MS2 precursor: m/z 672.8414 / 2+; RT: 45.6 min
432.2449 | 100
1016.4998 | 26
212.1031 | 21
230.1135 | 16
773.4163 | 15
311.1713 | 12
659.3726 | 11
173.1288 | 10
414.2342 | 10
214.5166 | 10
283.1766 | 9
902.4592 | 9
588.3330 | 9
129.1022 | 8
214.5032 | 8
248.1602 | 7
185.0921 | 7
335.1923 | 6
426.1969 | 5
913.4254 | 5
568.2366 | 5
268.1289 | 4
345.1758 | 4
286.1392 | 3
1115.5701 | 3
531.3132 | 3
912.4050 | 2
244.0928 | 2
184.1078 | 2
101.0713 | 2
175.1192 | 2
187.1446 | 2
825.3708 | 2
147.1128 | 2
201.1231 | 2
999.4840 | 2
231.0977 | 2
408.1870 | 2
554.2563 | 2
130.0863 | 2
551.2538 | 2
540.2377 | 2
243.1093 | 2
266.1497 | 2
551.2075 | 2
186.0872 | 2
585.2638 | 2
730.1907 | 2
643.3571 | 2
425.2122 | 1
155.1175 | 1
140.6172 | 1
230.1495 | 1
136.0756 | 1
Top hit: GASINENAGVPSTK (prob. 99%)
Elemental formula: C55H93N17O22
Monoisotopic mass: 1343.6681 Da
Mass error: +0.1 ppm
Backbone bonds with an ion: 10 of 13
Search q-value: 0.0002
Precursor neutral mass: 1343.668 Da
Peaks accounted for: 101.0713 a2, 129.1022 y1-H2O, 130.0863 y1-NH3, 147.1128 y1, 173.1288 internal SI-CO, 185.0921 internal PS, 186.0872 internal NA, 201.1231 internal SI, 230.1495 y2-H2O, 243.1093 internal NAG, 244.0928 internal NE, 248.1602 y2, 268.1289 internal PST-H2O, 286.1392 internal PST, 311.1713 b4-H2O, 335.1923 y3, 414.2342 y4-H2O, 425.2122 b5-H2O, 426.1969 b5-NH3, 432.2449 y4, 531.3132 y5, 554.2563 b6-H2O, 588.3330 y6, 659.3726 y7, 773.4163 y8, 902.4592 y9, 1016.4998 y10

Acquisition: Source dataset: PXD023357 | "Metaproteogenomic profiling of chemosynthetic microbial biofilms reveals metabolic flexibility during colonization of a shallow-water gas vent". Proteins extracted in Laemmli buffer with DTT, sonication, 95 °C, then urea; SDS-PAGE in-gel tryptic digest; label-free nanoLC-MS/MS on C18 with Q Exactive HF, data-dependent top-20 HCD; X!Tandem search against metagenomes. The sample: organism: microbial mat metagenome (Epsilon- and Gammaproteobacteria); material: filamentous microbial biofilm; setting: shallow-water marine gas vent, about 3 m depth; extract: total protein, Laemmli buffer and urea, in-gel trypsin digest; method: label-free nanoLC-MS/MS, C18, Q Exactive HF, data-dependent acquisition. Proteins were digested with trypsin.